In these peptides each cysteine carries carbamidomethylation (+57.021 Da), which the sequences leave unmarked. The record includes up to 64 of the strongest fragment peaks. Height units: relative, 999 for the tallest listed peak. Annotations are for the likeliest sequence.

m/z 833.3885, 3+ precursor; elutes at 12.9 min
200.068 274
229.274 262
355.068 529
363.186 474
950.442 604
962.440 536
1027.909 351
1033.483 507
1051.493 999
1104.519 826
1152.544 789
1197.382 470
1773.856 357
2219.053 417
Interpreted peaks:
363.19 y3 +TDK
950.44 y9
1051.49 y10 +T
1152.54 y11 +T
962.44 b10
1033.48 b11 +A
1104.52 b12 +A
Top candidate: KEEATASTSGAANQTTGTDADKTDK
P(correct): 90%
Could also be: n/a
Formula: C98H164N30O46
Calculated mass: 2497.1416 Da
Error: +0.8 ppm
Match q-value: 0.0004
Order not fixed by the main ion series: K1-G10, N13-Q14, G17-K22, T23-K25

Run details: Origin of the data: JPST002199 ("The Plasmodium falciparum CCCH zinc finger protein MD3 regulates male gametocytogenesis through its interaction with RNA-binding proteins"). BioID proximity labelling in gametocytes, streptavidin enrichment of biotinylated proteins, then LC-MS/MS proteomics. The sample: organism: Plasmodium falciparum. Digestion protease: trypsin. The experiment used HCD for fragmentation.